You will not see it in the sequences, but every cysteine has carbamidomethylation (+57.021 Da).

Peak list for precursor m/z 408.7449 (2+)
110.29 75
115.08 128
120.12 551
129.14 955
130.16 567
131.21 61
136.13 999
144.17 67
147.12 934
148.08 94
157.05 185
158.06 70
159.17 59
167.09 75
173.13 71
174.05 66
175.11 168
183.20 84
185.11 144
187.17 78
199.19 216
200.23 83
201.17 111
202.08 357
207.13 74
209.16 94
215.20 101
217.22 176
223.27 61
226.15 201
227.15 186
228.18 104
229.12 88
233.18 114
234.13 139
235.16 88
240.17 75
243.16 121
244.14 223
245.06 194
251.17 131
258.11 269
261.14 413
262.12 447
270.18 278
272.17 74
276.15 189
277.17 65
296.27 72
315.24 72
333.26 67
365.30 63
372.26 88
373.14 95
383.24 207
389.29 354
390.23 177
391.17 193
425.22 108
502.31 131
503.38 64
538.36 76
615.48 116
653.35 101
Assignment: SNLILEK (prob. 0.99)
Modifications: none; Molecular formula: C36H65N9O12; Mass error: -0.0 ppm; Explained intensity: 31%; Bond coverage: 6 of 6; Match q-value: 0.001
Explained peaks: [(129.14, "y1-18"), (147.12, "y1"), (185.11, "b2-17"), (202.08, "b2"), (258.11, "y2-18"), (276.15, "y2"), (315.24, "b3"), (365.30, "y6^2+"), (372.26, "y3-17"), (389.29, "y3"), (502.31, "y4"), (615.48, "y5"), (653.35, "b6-17")]

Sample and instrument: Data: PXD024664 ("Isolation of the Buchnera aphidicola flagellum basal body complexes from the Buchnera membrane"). Material from Buchnera aphidicola str. APS (Acyrthosiphon pisum) was analysed. Tests a procedure to isolate flagellum basal body complexes from the membrane of the aphid endosymbiont Buchnera aphidicola. Samples were taken at five successive purification steps (lysate, pH 10, first spin, third spin, final pellet) and analysed by proteomics to follow the enrichment of flagellum-related proteins. The sample: strain: APS (symbiont of Acyrthosiphon pisum); material: Buchnera cells isolated from pea aphids; host: Acyrthosiphon pisum line LSR1, 4th instar. The digest was prepared with trypsin. Instrument | Orbitrap Fusion. Fragment m/z values are accurate only to about 0.5.